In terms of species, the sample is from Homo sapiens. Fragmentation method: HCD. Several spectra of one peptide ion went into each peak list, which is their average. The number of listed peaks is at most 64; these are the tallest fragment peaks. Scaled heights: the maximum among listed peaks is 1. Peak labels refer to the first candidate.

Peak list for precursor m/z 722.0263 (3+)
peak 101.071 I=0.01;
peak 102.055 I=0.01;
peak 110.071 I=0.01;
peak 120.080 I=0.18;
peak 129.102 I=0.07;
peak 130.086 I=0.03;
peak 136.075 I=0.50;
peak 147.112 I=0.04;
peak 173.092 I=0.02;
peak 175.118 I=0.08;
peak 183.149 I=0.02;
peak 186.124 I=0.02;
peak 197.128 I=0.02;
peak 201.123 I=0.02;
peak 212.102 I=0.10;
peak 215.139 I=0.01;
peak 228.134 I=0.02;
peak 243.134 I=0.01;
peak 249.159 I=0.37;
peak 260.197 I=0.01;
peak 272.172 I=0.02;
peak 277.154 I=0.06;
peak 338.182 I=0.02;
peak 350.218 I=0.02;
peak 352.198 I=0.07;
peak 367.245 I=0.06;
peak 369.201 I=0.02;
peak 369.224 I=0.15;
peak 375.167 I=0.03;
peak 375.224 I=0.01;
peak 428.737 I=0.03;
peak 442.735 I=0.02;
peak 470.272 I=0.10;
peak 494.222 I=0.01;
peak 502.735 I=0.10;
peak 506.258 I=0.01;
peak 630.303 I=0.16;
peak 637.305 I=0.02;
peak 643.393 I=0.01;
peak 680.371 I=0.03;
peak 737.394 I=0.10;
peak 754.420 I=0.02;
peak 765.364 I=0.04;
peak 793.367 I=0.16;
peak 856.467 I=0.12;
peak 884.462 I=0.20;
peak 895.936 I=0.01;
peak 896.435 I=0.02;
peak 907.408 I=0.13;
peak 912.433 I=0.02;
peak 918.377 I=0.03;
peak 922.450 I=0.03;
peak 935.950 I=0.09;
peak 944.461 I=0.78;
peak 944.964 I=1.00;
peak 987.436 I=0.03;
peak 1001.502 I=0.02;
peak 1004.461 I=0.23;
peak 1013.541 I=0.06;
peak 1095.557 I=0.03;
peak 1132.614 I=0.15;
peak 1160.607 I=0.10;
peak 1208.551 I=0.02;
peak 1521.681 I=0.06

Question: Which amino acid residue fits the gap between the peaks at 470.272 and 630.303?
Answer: The gap amounts to 160.031; the matching residue is cysteine (C) with carbamidomethylation at residue mass 160.031.

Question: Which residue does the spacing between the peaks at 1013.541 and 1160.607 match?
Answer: The match is phenylalanine (F): gap 147.066, residue mass 147.068.

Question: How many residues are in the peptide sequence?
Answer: Its length is 18 residues.

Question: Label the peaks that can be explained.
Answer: y1 175.118 | y2 272.172 | y3 369.224 | y4 470.272 | y5 630.303 | y6 793.367 | y7 907.408 | y8 1004.461 | y8^2+ 502.735 | y10 1208.551 | y13 1521.681 | y15^2+ 895.936 | y16^2+ 944.461 | b2 277.154 | b5 643.393 | b9 1013.541 | b10 1160.607 | y3-NH3 352.198 | y8-NH3 987.436 | y8-NH3^2+ 494.222 | y16-NH3^2+ 935.950 | a2 249.159 | a10 1132.614 | internal PN 212.102 | internal PLR 367.245 | internal PNY 375.167 | internal PLRPSE 680.371 | immonium E 102.055 | immonium F 120.080 | immonium Y 136.075 | y15^2+ isotope 896.435 | y16^2+ isotope 944.964

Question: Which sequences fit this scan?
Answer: YLPLRPSEGFPNYC(cam)TPPR (0.99)

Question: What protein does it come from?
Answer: Keratinocyte proline-rich protein (KPRP, Q5T749), residues 282 to 299.

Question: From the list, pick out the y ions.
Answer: y1, y2, y3, y4, y5, y6, y7, y8, y10, y13, y15 and y16.

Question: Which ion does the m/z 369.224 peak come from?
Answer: m/z 369.224 is labelled y3, which refers to the last 3 residues (PPR), charge 1+.

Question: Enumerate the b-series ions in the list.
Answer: b2, b5, b9 and b10.